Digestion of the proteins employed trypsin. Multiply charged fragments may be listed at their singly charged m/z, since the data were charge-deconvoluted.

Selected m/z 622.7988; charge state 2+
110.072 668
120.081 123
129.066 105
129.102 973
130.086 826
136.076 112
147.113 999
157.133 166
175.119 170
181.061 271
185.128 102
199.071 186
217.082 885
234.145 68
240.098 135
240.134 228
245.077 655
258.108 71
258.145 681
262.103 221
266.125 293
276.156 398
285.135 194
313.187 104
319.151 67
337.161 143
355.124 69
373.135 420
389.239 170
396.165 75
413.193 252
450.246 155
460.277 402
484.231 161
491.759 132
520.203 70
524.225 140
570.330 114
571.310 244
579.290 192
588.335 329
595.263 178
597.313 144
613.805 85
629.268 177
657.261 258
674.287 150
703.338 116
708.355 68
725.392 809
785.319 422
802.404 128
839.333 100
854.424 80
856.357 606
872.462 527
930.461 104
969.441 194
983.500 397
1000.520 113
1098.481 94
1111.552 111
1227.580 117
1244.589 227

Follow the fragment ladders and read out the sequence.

Precursor m/z 622.7988 at 2+ works out to 1243.583 Da neutral mass.

y series, read from the C-terminus, starting from water plus a proton (19.018):
y1 147.113: +128.095 = K
y2 276.156: +129.043 = E
y3 389.239: +113.083 = L/I
y4 460.277: +71.038 = A
y5 588.335: +128.058 = Q
y6 725.392: +137.057 = H
y7 872.462: +147.070 = F
y8 1000.520: +128.058 = Q
The whole peptide (MH+) lies 244.07 above the last y ion, matching a gap, perhaps D + E, or M(+15.99) + P

b series, read from the N-terminus, beginning at a proton (1.007):
b2 245.077: +244.070 = a gap, perhaps D + E, or M(+15.99) + P
b3 373.135: +128.058 = Q
b4 520.203: +147.068 = F
b5 657.261: +137.058 = H
b6 785.319: +128.058 = Q
b7 856.357: +71.038 = A
b8 969.441: +113.084 = L/I
b9 1098.481: +129.040 = E
MH+ less water exceeds the last b ion by 128.10, corresponding to K

Sequence with mass gaps: {244.070}QFHQALEK. L = Leu or Ile.

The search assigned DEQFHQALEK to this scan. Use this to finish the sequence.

Gap 244.070 -> DE (244.070)
The whole peptide comes to 1243.583 Da, against 1243.583 measured.

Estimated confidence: 99%
Fragment annotation: 147.113 (y_1 +K); 276.156 (y_2 +E); 389.239 (y_3 +L); 460.277 (y_4 +A); 588.335 (y_5 +Q); 725.392 (y_6 +H); 872.462 (y_7 +F); 1000.520 (y_8 +Q); 245.077 (b_2 +DE); 373.135 (b_3 +Q); 520.203 (b_4 +F); 657.261 (b_5 +H); 785.319 (b_6 +Q); 856.357 (b_7 +A); 969.441 (b_8 +L); 1098.481 (b_9 +E); 129.102 (y_1-H2O); 130.086 (y_1-NH3); 258.145 (y_2-H2O); 570.330 (y_5-H2O); 571.310 (y_5-NH3); 983.500 (y_8-NH3); 491.759 (y_8-H2O++); 1111.552 (y_9-H2O); 355.124 (b_3-H2O); 839.333 (b_7-NH3); 217.082 (a_2); 629.268 (a_5); 1244.589 (p); 157.133 (internal AL-CO); 185.128 (internal AL); 240.098 (internal EQ-H2O); 258.108 (internal EQ); 266.125 (internal HQ); 285.135 (internal FH); 313.187 (internal QAL); 337.161 (internal HQA); 413.193 (internal QFH); 450.246 (internal HQAL); 484.231 (internal FHQA); 110.072 (immonium H); 120.081 (immonium F)